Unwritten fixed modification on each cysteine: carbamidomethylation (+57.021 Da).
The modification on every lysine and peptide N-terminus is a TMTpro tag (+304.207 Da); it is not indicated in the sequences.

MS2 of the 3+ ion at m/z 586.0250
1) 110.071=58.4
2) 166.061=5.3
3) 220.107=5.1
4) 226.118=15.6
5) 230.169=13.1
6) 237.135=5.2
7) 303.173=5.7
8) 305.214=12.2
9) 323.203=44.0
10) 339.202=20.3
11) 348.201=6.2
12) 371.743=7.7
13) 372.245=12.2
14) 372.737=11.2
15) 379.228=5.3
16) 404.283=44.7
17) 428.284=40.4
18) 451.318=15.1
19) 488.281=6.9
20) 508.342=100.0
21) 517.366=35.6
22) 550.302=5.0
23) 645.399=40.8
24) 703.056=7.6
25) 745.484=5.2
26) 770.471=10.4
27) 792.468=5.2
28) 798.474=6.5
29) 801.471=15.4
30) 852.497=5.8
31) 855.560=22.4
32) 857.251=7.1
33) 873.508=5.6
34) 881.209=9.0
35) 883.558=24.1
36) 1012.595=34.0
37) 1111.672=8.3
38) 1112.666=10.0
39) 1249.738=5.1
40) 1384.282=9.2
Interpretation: VLGD[Dehydrated]VIEVHGK [highly likely, 85%] / none of these [less likely, 15%]
Molecular formula: C68[13C]14H136N16[15N]4O21 | Calculated mass: 1755.0540 Da | Precursor error: -0.5 ppm | Share of listed intensity explained: 68% | Bonds covered: 8 of 10 | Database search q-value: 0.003 | From protein: Alpha-crystallin B chain (CRYAB, P02511) | Taxon: Homo sapiens | Neutral mass: 1755.053 Da | Stretches of unproven order: G3-V5
Explained peaks:
ion	m/z
H immonium	110.071
int(VH)	237.135
tag ion	305.214
y3 2+	323.203
y4 2+	372.737
b1	404.283
y1	451.318
y2	508.342
b2	517.366
y3	645.399
b5	770.471
a6	855.560
y5	873.508
b6	883.558
b7	1012.595
b8	1111.672
b8 isotope	1112.666

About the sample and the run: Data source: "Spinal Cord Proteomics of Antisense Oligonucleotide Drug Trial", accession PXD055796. Organism of origin: Homo sapiens. Recorded for this sample: run type: fraction series; material: spinal cord tissue; extract: high-pH reversed-phase peptide fraction; fraction: 25. Digested with trypsin. Spectra were acquired by HCD fragmentation; the instrument was Orbitrap Astral.